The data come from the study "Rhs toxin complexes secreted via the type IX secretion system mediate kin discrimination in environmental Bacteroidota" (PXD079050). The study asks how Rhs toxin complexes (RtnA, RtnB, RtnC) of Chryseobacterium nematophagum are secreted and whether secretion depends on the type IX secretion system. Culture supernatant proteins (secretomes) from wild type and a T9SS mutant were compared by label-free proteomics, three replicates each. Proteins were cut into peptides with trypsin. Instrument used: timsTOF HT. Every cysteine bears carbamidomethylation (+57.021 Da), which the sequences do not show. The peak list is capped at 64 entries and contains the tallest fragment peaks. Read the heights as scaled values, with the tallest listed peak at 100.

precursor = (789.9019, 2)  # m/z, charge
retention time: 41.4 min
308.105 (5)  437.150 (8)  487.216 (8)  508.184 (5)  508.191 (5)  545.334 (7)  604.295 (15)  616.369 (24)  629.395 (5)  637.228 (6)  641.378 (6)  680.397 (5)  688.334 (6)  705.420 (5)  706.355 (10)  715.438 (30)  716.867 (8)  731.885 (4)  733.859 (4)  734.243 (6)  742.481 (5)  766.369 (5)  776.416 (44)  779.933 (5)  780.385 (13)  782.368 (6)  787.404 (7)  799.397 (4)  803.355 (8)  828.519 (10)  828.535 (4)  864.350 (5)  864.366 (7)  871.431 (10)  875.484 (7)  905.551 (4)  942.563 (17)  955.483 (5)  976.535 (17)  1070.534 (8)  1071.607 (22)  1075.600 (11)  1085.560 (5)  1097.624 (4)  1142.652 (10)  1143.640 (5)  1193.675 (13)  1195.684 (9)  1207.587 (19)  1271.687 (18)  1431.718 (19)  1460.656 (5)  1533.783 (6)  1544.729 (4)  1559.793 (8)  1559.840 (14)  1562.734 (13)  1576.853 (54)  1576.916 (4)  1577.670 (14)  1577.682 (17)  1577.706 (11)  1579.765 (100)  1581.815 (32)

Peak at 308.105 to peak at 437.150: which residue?
Gap: 129.045 | Match: glutamate (E) | Residue mass: 129.043

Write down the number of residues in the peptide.
It contains 14 residues.

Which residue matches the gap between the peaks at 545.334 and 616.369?
That is a gap of 71.035, so it matches alanine (A) (residue mass 71.037).

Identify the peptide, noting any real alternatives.
FCEAENIVAVEVAK (confidence 99%)

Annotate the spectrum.
545.334,y5
616.369,y6
715.438,y7
828.519,y8
942.563,y9
1071.607,y10
1142.652,y11
1271.687,y12
1431.718,y13
308.105,b2
437.150,b3
508.184,b4
637.228,b5
864.350,b7
734.243,b6-NH3